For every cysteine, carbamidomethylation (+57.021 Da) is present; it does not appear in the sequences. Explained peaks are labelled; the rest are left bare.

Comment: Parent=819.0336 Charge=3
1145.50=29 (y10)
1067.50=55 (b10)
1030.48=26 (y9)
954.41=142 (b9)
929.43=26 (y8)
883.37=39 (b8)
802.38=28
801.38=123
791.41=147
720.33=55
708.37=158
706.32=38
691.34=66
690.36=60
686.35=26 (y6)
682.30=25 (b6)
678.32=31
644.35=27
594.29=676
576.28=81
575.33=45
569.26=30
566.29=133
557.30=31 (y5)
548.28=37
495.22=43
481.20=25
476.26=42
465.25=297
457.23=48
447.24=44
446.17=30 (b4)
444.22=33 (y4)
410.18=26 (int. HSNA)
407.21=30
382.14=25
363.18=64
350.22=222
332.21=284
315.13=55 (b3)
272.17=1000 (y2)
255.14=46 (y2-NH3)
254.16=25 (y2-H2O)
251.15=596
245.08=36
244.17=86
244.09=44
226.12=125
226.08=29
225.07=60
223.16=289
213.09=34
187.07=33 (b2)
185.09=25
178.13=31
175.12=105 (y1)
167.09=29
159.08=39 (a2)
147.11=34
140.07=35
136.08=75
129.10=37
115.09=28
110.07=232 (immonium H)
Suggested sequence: DAQMVHSNALNEDTQDELGDPR (99%)
Modifications: none
Chemical formula: C98H155N31O41S
Calculated mass: 2454.0717 Da
Precursor mass error: +2.9 ppm
Share of listed intensity explained: 31%
Bond coverage: 15 of 21
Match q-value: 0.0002
Protein match: Alpha-2-macroglobulin receptor-associated protein (Lrpap1, P55302)

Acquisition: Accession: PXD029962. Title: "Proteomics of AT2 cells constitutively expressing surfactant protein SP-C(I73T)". organism=Mus musculus. Sample details: strain: C57BL/6J; material: isolated lung alveolar type 2 cells; genotype: wild type (WT/CreERT). Peptides were generated by digestion with trypsin. MS2 spectra: HCD, acquired on Q Exactive HF.